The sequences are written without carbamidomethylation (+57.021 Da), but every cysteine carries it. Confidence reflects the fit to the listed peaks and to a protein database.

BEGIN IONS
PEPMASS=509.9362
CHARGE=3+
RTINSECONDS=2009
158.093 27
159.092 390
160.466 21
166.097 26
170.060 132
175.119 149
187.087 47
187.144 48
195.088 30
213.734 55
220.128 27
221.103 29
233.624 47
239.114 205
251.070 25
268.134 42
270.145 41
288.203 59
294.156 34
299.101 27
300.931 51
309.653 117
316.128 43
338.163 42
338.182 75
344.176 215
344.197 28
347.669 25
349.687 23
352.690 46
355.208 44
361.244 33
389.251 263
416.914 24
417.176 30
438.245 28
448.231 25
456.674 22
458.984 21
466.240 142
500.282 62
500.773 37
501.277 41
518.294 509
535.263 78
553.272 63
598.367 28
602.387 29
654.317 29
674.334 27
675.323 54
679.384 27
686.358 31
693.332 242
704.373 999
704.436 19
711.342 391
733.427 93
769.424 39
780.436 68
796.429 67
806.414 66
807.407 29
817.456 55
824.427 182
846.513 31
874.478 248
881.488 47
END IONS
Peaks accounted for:
158.093 y1-NH3
159.092 Imm-W
175.119 y1
221.103 b2-H2O
233.624 b4²⁺
239.114 b2
268.134 b5-H2O²⁺
288.203 y2
316.128 internal WE
338.182 b3
344.176 y5-NH3²⁺
352.690 y5²⁺
389.251 y3
417.176 internal WET
438.245 a4
448.231 b4-H2O
466.240 b4
500.282 y4-H2O
518.294 y4
535.263 b5-H2O
553.272 b5
654.317 b6
686.358 y5-H2O
693.332 b7-H2O
704.373 y5
711.342 b7
796.429 a8
806.414 b8-H2O
817.456 y6
824.427 b8
874.478 y7
Call: HTVQSTGIWETIR
Match probability: 99%
PTMs: none; Elemental formula: C67H106N20O21; Precursor error: +1.7 ppm; Observed mass: 1526.787 Da

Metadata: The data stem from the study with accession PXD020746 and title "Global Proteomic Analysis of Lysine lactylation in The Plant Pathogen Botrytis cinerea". Mycelia grown in YEPD, lysed in urea buffer, TCA/acetone precipitated, trypsin digested, high-pH reverse-phase fractionated, anti-lactyllysine immunoaffinity enriched; nanoLC C18 reversed-phase, Q Exactive Orbitrap data-dependent MS/MS. Recorded for this sample: organism: Botrytis cinerea; strain: B05.10; material: mycelium; genotype: wild type; medium: YEPD; extract: anti-lactyllysine enriched tryptic peptides. Proteolysis: trypsin. The spectra come from Q Exactive HF, and fragmentation was by HCD.